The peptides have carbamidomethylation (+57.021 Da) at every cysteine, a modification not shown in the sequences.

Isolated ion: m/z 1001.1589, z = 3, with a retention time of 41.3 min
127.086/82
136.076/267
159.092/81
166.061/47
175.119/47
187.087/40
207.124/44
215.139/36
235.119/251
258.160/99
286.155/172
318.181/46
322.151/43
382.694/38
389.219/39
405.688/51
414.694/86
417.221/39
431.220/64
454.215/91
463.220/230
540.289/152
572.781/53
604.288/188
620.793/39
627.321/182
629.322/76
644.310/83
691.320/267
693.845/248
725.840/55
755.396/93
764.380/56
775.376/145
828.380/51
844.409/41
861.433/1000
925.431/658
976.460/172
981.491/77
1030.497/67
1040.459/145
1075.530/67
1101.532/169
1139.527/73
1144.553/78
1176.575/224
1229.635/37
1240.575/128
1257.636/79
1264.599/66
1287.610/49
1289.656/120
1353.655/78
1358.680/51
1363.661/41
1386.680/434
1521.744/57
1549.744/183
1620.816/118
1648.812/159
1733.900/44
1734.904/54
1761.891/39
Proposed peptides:
#1 VWAGNARPEYLEYVITVDPHSPNM(+15.99)AR (0.99)
PTMs: oxidation on M24; Share of listed intensity explained: 89%; Cleavages seen: 16 of 25; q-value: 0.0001; Order taken from the database: V1-W2, A3-R7, P8-E9, P22-A25
Interpreted peaks:
- 136.076: Imm-Y
- 159.092: Imm-W
- 175.119: y1
- 207.124: int. PH-28
- 215.139: int. IT
- 235.119: int. PH
- 258.160: a2
- 286.155: b2
- 322.151: int. PHS
- 382.694: y7-64^2
- 405.688: y7-18^2
- 414.694: y7^2
- 431.220: y8-64^2
- 454.215: y8-18^2
- 463.220: y8^2
- 540.289: y5-64
- 572.781: b10^2
- 604.288: y5
- 620.793: y11^2
- 627.321: y6-64
- 629.322: b11^2
- 691.320: y6
- 693.845: b12^2
- 755.396: b7
- 764.380: y7-64
- 775.376: b13^2
- 828.380: y7
- 861.433: y8-64
- 925.431: y8
- 976.460: y9-64
- 981.491: b9
- 1040.459: y9
- 1075.530: y10-64
- 1139.527: y10
- 1144.553: b10
- 1176.575: y11-64
- 1240.575: y11
- 1257.636: b11
- 1289.656: y12-64
- 1353.655: y12
- 1358.680: a12
- 1386.680: b12
- 1521.744: a13
- 1549.744: b13
- 1620.816: a14
- 1648.812: b14
- 1733.900: a15
- 1734.904: a15 iso1
- 1761.891: b15

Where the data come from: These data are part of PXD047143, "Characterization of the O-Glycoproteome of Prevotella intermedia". The specimen is from Prevotella intermedia ATCC 25611 = DSM 20706. The sample: strain: ATCC 25611. For digestion, trypsin was used. The instrument in this experiment was Orbitrap Fusion Lumos.